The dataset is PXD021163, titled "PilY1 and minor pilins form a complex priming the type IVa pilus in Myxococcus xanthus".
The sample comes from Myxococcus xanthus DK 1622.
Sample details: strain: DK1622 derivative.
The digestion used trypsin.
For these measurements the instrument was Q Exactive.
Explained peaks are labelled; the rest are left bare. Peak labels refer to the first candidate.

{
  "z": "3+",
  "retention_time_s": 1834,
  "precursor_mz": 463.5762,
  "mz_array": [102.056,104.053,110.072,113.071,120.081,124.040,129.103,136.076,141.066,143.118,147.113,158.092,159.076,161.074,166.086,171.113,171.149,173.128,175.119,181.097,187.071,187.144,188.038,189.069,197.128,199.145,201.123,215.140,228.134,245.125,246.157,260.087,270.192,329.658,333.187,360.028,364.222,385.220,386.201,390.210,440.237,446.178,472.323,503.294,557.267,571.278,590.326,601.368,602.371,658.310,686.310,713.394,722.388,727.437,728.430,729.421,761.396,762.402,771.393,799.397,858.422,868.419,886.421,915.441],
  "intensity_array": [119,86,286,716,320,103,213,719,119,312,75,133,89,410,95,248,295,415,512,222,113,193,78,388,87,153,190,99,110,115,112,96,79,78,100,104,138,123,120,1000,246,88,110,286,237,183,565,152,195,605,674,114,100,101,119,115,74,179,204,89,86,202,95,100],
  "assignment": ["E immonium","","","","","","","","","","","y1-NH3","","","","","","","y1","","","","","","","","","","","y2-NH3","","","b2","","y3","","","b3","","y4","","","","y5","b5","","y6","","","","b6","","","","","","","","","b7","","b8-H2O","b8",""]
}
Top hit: LRDGDEISLGASR, 99%
PTMs: none | Molecular formula: C56H97N19O22 | Error: +0.9 ppm | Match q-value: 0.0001 | Source protein: Adenylate cyclase (MXAN_3956, Q1D5D7) | Location: 115-127 | Taxon: Myxococcus xanthus | Measured neutral mass: 1387.707 Da | Order not shown by the fragments: L1-R2, G4-D5, A11-S12